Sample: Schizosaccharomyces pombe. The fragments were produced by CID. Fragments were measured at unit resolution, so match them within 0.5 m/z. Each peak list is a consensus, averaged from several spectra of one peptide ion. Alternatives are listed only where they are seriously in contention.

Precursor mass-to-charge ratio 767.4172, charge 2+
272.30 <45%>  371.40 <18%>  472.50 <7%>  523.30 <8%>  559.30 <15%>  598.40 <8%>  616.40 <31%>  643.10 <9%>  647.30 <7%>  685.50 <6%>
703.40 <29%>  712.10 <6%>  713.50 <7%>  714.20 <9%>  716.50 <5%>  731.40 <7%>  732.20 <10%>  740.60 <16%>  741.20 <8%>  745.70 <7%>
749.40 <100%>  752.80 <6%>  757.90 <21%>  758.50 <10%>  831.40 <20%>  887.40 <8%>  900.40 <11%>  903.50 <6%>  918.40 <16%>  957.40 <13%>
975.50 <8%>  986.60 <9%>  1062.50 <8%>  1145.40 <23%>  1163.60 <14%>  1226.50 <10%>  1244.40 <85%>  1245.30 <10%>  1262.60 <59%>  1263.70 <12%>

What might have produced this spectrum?
VYDAVVLASGSTVPR, 99%

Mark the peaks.
y2 at 272.30 | y3 at 371.40 | y4 at 472.50 | y5 at 559.30 | y6 at 616.40 | y7 at 703.40 | y9 at 887.40 | y10 at 986.60 | b6 at 647.30 | b8 at 831.40 | b9 at 918.40 | b10 at 975.50 | b11 at 1062.50 | b12 at 1163.60 | b13 at 1262.60 | y6-H2O at 598.40 | y7-H2O at 685.50 | b9-H2O at 900.40 | b10-H2O at 957.40 | b12-H2O at 1145.40 | parent-H2O^2+ at 758.50 | b13 isotope at 1263.70

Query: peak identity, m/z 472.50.
The peak at m/z 472.50 comes from y4, that is, the last 4 residues (TVPR), charge 1+.